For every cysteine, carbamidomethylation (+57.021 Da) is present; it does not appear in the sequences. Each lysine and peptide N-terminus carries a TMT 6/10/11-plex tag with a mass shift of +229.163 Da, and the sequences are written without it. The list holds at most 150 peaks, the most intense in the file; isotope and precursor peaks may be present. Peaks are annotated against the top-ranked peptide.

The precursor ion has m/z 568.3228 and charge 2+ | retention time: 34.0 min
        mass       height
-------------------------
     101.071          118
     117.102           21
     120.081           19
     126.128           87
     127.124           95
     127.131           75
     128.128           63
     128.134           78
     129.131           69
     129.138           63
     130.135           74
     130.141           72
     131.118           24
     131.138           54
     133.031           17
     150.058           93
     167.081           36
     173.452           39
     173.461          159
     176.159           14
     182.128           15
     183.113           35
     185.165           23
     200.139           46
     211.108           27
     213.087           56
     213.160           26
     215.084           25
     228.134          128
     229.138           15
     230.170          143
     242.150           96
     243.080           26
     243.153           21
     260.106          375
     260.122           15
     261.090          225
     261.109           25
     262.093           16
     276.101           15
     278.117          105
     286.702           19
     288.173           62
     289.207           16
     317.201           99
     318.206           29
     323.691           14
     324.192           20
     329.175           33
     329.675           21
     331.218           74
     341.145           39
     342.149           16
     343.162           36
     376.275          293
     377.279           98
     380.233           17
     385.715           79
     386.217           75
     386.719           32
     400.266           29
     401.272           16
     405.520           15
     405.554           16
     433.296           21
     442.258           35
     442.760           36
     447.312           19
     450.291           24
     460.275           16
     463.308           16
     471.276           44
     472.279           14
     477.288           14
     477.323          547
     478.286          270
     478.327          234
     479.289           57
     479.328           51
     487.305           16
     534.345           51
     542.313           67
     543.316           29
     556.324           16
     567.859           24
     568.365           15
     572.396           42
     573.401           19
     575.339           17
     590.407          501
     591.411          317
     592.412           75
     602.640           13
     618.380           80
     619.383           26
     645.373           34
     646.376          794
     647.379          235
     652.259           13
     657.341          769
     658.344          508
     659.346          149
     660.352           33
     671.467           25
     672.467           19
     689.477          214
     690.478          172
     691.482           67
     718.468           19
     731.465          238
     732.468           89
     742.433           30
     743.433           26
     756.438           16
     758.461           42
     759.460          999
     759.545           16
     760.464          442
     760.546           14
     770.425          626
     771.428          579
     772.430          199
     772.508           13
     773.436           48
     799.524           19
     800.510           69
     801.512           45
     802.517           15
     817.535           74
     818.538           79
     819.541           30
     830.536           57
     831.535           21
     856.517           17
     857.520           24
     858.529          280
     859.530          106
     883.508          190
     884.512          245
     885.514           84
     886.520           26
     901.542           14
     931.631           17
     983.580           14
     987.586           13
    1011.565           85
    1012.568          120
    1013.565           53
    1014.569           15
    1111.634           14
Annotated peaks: 150.058 [y1 +M], 278.117 [y2 +Q], 331.218 [b1 +T], 478.286 [b2 +F], 575.339 [b3 +P], 646.376 [b4 +A], 759.460 [b5 +L], 858.529 [b6 +V], 260.106 [y2-18], 261.090 [y2-17], 460.275 [b2-18], 450.291 [a2], 618.380 [a4], 731.465 [a5], 830.536 [a6], 101.071 [imm. Q], 120.081 [imm. F], 230.170 [cleaved tag], 126.128 [reporter ion], 127.124 [reporter ion], 127.131 [reporter ion], 128.128 [reporter ion], 128.134 [reporter ion], 129.131 [reporter ion], 129.138 [reporter ion], 130.135 [reporter ion], 130.141 [reporter ion], 131.138 [reporter ion], 261.109 [y2-18 iso1], 262.093 [y2-17 iso1], 479.289 [b2 iso1], 619.383 [a4 iso1], 647.379 [b4 iso1], 732.468 [a5 iso1], 760.464 [b5 iso1], 831.535 [a6 iso1], 859.530 [b6 iso1]
Candidates:
#1 TFPALVQM (99%)
PTMs: only the fixed ones
Theoretical neutral mass: 1134.6310 Da
Cleavages seen: 7 of 7
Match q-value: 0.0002
Protein: Cilia- and flagella-associated protein 43 (CFAP43, Q8NDM7)
Location: 1658-1665
Species: Homo sapiens
Measured neutral mass: 1134.631 Da
Residues whose order the peaks leave open: none
Probably co-isolated: SPGADLLQVLTK/3 at m/z 567.35, with 376.275 [y1], 471.276 [b3], 477.323 [y2], 542.313 [b4], 590.407 [y3], 657.341 [b5], 689.477 [y4], 770.425 [b6], 817.535 [y5], 883.508 [b7], 1011.565 [b8]

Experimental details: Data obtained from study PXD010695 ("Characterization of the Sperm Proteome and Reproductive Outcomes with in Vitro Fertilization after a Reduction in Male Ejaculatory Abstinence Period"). The sample originates from Homo sapiens. Conditions of this sample: material: sperm from semen; clinical group: normal. Enzyme used for proteolysis: trypsin. The instrument in this experiment was Orbitrap Fusion; ions were fragmented by HCD.